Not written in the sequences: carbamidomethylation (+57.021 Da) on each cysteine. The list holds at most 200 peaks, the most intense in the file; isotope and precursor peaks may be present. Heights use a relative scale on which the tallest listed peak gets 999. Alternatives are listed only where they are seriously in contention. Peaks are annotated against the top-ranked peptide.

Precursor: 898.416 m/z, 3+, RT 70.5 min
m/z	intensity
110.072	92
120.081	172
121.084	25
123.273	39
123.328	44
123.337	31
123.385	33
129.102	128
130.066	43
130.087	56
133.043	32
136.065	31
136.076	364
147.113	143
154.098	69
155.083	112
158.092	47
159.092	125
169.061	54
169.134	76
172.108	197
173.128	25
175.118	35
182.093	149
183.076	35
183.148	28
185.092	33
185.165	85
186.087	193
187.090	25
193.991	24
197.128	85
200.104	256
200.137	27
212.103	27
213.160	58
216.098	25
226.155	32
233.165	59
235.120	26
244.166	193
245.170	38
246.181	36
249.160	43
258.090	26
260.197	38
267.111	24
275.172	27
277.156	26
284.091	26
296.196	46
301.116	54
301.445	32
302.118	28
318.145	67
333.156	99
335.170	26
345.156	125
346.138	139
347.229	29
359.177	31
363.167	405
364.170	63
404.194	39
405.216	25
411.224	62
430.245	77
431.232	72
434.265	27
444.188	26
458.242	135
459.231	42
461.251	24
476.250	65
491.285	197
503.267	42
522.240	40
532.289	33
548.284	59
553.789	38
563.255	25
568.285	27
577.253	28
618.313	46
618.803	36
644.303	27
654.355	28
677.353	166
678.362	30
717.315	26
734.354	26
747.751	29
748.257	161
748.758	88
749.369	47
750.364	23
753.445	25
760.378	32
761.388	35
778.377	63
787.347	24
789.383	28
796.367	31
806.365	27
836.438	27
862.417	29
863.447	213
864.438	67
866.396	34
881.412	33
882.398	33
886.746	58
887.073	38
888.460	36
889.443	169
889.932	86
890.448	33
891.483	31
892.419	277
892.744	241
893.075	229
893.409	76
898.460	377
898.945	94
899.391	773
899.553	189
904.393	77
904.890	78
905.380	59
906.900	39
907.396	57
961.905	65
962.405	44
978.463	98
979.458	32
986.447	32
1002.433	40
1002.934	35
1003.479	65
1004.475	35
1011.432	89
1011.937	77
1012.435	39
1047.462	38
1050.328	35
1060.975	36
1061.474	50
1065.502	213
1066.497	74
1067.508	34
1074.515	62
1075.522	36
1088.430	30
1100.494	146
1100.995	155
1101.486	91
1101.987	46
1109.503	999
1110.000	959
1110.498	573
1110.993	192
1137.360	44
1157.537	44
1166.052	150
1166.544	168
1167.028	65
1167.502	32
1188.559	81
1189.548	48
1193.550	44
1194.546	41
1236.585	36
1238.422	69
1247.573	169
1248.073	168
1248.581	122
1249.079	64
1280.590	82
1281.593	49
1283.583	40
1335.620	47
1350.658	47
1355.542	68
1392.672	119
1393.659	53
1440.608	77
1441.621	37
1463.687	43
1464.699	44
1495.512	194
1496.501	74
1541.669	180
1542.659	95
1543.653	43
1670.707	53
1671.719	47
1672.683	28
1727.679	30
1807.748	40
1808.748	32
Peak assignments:
110.072	imm H
129.102	y1-H2O
130.087	y1-NH3
133.043	imm C(cam)
136.076	imm Y
147.113	y1
159.092	imm W
169.134	internal-PV-CO
172.108	a2
182.093	b2-H2O
183.076	b2-NH3
197.128	internal-PV
200.104	b2
216.098	internal-SQ
246.181	y2
249.160	internal-YL-CO
267.111	internal-HE
277.156	internal-YL
296.196	internal-PVV
335.170	a3
345.156	b3-H2O
346.138	b3-NH3
347.229	y3
363.167	b3
364.170	b3 isotope
411.224	internal-PVVD
434.265	y4
458.242	b4-H2O
459.231	b4-NH3
476.250	b4
491.285	y5
503.267	b9-H2O²⁺
548.284	internal-PVVDH
568.285	b10-NH3²⁺
618.313	b11-H2O²⁺
618.803	b11-NH3²⁺
654.355	b6-H2O
677.353	y6
678.362	y6 isotope
753.445	b7-H2O
806.365	b14-NH3²⁺
863.447	y7
892.419	prec-H2O³⁺
904.393	y15²⁺
904.890	y15²⁺ isotope
906.900	b16-H2O²⁺
907.396	b16-NH3²⁺
961.905	y16²⁺
962.405	y16²⁺ isotope
978.463	y8
979.458	y8 isotope
1002.433	y17-H2O²⁺
1002.934	y17-H2O²⁺ isotope
1011.432	y17²⁺
1011.937	y17²⁺ isotope
1012.435	y17²⁺ 2nd isotope
1060.975	y18²⁺
1061.474	y18²⁺ isotope
1065.502	y9
1066.497	y9 isotope
1067.508	y9 2nd isotope
1100.494	y19-H2O²⁺
1100.995	y19-H2O²⁺ isotope
1109.503	y19²⁺
1110.000	y19²⁺ isotope
1110.498	y19²⁺ 2nd isotope
1110.993	y19²⁺ 3rd isotope
1157.537	y20-NH3²⁺
1166.052	y20²⁺
1166.544	y20²⁺ isotope
1193.550	y10
1194.546	y10 isotope
1236.585	b11-NH3
1247.573	y21²⁺
1248.073	y21²⁺ isotope
1248.581	y21²⁺ 2nd isotope
1249.079	y21²⁺ 3rd isotope
1280.590	y11
1281.593	y11 isotope
1440.608	y12
1441.621	y12 isotope
1541.669	y13
1670.707	y14
1671.719	y14 isotope
1807.748	y15
1808.748	y15 isotope
Candidates, best first:
  QAYLPVVDHETCSQSDWWGSTVK, very strong
Calculated monoisotopic mass: 2692.2228 Da | Bonds covered: 21 of 22 | Protein: pancreatic elastase (cela1.5, Q6DHC9) | Protein positions: 179-201 | Neutral mass: 2692.226 Da
Another precursor seems to contribute: FGQAGFNADVQEAWQK (2+), giving y2 275.172, b3 333.156, b4 404.194, y3 461.251, y4 532.289, y7 888.460, y8 1003.479, y10 1188.559, y13 1463.687

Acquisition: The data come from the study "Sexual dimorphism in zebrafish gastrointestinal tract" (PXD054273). Sample species: Danio rerio. Conditions of this sample: material: gastrointestinal tract. Proteins were subjected to digestion with trypsin. MS/MS on Q Exactive HF, fragmentation by HCD.